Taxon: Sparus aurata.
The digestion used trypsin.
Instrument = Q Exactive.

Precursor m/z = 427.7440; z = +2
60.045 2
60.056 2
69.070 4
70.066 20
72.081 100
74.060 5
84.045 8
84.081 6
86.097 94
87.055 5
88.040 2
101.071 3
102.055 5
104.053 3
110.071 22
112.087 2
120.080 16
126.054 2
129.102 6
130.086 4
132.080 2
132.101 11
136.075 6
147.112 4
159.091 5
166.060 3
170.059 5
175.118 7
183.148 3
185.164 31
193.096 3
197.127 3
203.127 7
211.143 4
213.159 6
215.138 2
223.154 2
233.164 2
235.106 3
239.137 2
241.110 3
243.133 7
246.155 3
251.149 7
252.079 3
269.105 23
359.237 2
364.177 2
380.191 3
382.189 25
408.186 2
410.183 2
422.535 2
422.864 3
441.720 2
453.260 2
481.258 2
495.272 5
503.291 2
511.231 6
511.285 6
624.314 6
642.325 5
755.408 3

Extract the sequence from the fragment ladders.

The precursor ion at m/z 427.7440 carries charge 2+, so its neutral mass is 853.473 Da.

y series, reading in from the C-terminus, initial value water plus a proton (19.018):
y1 132.101: +113.083 = L/I
y? 511.285: +379.184 = an unassigned stretch
y? 642.325: +131.040 = M
y? 755.408: +113.083 = L/I
Final y -> MH+: 99.07 = V

Series: b; read from: N-terminus; start: a proton (1.007):
b2 213.159: +212.152 = possibly L/I + V (order not shown)
b4 481.258: +268.099 = possibly H + M (order not shown)
What is left from the last b ion to MH+ less water: 355.21 = an unassigned stretch

Joining the ladders at b 481.258 and y 511.285: 137.05 = H
Joining the ladders at b 481.258 and y 132.101: 242.13 = possibly E + L/I, or K + N (order not shown)

Result: VLMH<gap 242.13>L, incomplete where a mass is shown. L stands for leucine or isoleucine, which have the same mass.

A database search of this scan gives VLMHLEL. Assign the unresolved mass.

Gap 242.13 -> LE (242.127)
Whole peptide: calculated 853.473 Da, measured 853.473.

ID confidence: 0.99
Ions assigned: 132.101 [y1], 511.285 [y4], 642.325 [y5], 755.408 [y6], 213.159 [b2], 481.258 [b4], 243.133 [y2-H2O], 624.314 [y5-H2O], 185.164 [a2], 453.260 [a4], 223.154 [int HL-CO], 241.110 [int MH-CO], 251.149 [int HL], 269.105 [int MH], 380.191 [int HLE], 382.189 [int LMH], 495.272 [int LMHL], 511.231 [int MHLE], 72.081 [imm. V], 84.045 [imm. E-H2O], 86.097 [imm. L/I], 102.055 [imm. E], 104.053 [imm. M], 110.071 [imm. H]